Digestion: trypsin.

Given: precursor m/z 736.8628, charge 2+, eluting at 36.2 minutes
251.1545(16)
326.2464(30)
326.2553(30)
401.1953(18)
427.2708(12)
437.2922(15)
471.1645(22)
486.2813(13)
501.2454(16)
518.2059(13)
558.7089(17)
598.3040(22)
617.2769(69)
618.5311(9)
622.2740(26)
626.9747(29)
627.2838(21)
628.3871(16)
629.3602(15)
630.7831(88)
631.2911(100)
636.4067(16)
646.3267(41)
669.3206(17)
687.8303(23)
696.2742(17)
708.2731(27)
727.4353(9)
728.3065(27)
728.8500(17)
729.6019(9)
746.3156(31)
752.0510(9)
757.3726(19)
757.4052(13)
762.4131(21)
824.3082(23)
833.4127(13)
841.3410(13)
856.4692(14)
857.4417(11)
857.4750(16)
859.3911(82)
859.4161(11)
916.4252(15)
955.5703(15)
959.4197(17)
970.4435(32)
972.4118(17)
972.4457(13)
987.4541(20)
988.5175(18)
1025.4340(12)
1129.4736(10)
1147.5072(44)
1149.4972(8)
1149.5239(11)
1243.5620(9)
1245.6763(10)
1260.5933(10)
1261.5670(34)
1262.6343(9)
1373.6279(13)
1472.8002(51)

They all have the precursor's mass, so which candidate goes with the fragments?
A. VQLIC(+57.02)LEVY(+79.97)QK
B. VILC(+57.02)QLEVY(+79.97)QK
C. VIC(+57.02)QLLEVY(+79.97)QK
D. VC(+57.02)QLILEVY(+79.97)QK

Candidate B, VILC(+57.02)QLEVY(+79.97)QK. Counting the matched b and y ions gives 6 for A, 12 for B, 9 for C and 7 for D.

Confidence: near certain, 99%
Ions assigned:
326.2464  b3
471.1645  int VY(+79.97)Q
486.2813  b4
518.2059  y3
617.2769  y4
622.2740  y9-NH3++
630.7831  y9++
727.4353  b6
728.3065  y5-H2O
746.3156  y5
856.4692  b7
859.3911  y6
970.4435  y7-NH3
987.4541  y7
1129.4736  y8-H2O
1147.5072  y8
1243.5620  y9-NH3
1260.5933  y9
1373.6279  y10